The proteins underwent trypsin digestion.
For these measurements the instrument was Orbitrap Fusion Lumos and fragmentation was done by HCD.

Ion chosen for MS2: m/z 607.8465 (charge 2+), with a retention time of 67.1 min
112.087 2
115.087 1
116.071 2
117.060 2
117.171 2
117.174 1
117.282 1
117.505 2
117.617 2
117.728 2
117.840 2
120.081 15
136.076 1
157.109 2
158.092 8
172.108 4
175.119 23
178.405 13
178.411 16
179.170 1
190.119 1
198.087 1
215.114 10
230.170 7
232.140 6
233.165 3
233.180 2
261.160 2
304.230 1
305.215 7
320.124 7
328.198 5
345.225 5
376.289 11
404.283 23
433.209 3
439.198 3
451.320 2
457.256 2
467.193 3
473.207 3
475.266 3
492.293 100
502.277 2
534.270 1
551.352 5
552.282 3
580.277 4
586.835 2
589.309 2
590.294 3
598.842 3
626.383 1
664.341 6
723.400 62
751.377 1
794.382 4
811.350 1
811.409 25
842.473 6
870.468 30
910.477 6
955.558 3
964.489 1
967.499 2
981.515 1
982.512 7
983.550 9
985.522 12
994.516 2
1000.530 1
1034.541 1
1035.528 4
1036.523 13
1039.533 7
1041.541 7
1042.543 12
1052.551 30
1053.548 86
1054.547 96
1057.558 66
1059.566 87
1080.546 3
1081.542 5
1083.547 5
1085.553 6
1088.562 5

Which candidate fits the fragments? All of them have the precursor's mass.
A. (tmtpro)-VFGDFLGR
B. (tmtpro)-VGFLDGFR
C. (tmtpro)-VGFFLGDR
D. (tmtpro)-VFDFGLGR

Option A: (tmtpro)-VFGDFLGR. Count of matched b and y ions: 11 for A, 3 for B, 3 for C and 9 for D.

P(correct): 0.99
Fragment annotation:
  112.087 immonium R-NH3
  120.081 immonium F
  157.109 y1-H2O
  158.092 y1-NH3
  175.119 y1
  215.114 y2-NH3
  232.140 y2
  305.215 intact tag
  320.124 internal FGD
  328.198 y3-NH3
  345.225 y3
  376.289 a1
  404.283 b1
  433.209 internal GDFL
  467.193 internal FGDF
  475.266 y4-NH3
  492.293 y4
  551.352 b2
  589.309 y5-H2O
  590.294 y5-NH3
  598.842 precursor-H2O^2+
  664.341 y6
  723.400 b4
  794.382 y7-NH3
  811.409 y7
  842.473 a5
  870.468 b5
  955.558 a6
  983.550 b6